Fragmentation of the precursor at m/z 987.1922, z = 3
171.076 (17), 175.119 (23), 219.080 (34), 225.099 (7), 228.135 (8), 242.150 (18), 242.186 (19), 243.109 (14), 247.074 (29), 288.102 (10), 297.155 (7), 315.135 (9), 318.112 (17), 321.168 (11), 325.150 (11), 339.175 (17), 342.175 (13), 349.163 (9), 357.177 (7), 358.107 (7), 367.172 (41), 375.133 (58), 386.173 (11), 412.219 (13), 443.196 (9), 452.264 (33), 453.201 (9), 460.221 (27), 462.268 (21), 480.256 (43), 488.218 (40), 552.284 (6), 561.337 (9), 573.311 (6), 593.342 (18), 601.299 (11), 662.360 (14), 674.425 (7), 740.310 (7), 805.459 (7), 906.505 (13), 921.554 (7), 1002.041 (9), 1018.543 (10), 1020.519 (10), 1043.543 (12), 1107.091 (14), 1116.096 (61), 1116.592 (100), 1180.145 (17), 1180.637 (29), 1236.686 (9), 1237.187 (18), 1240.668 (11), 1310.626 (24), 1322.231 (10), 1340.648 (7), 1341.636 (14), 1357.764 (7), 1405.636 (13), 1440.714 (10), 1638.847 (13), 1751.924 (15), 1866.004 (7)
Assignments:
175.119 y1
242.150 internal AGL
339.175 a4
349.163 b4-18
367.172 b4
452.264 a5
460.221 internal CIKD
462.268 y4
480.256 b5
561.337 y5
593.342 b6
674.425 y6
805.459 y7
906.505 y8
1018.543 b20-18^2
1240.668 y23^2
1310.626 b13-17
1440.714 b14
Peptide call: AGTHILCIKDM[Oxidation]AGLLKPTACTMLVSSLR
Confidence: 90%
Not ruled out: none
Molecular formula: C127H223N35O37S4
Calculated mass: 2958.5527 Da
Intensity explained: 30%
Cleavages seen: 10 of 27
Source protein: Pyruvate carboxylase, mitochondrial (PC, P11498)
Measured neutral mass: 2958.555 Da
Residues the ladder does not order: A1-H4, C7-L14, L15-C20, S25-L27

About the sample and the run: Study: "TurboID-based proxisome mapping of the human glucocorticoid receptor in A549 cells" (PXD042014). The sample was taken from Homo sapiens. Sample details: strain: A549; material: cells; extract: streptavidin pull-down of biotinylated proteins. Digestion of the proteins employed trypsin. Fragment spectra were generated by HCD and measured on Q Exactive HF.